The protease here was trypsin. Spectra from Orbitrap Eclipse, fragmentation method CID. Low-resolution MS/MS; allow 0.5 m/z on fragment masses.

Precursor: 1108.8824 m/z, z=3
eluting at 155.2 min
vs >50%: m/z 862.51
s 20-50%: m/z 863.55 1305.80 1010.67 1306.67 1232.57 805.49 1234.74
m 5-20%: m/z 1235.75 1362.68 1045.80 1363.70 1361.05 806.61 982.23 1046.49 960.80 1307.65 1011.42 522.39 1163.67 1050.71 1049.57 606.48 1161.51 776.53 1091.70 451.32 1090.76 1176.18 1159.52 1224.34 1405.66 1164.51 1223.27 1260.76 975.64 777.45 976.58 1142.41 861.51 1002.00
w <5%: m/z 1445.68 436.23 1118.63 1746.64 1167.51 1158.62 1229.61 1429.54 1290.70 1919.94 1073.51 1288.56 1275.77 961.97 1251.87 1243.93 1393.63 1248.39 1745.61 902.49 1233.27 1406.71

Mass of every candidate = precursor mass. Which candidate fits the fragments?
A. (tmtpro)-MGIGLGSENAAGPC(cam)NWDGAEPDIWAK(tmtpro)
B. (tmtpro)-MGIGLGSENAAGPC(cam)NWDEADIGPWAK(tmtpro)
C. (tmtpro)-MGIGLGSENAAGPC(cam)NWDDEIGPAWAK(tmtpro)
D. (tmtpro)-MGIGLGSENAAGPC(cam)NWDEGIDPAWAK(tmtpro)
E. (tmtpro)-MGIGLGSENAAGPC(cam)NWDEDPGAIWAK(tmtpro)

(tmtpro)-MGIGLGSENAAGPC(cam)NWDEADIGPWAK(tmtpro), choice B. Count of matched b and y ions: 18 for A, 22 for B, 18 for C, 18 for D and 19 for E.

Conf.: confident
Fragment assignments:
451.32 → y1
522.39 → y2
805.49 → y4
862.51 → y5
975.64 → y6
1090.76 → y7
1161.51 → y8
1290.70 → y9
1405.66 → y10
982.23 → y14^2+
1010.67 → y15^2+
1045.80 → y16^2+
1445.68 → y25^2+
436.23 → b1
606.48 → b3
776.53 → b5
1049.57 → b8
1163.67 → b9
1234.74 → b10
1305.80 → b11
1362.68 → b12
1919.94 → b16
960.80 → b16^2+
1260.76 → b22^2+
902.49 → b7-H2O
1223.27 → b21-H2O^2+
806.61 → y4 M+1
863.55 → y5 M+1
1164.51 → b9 M+1
1235.75 → b10 M+1
1306.67 → b11 M+1
1363.70 → b12 M+1
1406.71 → y10 M+1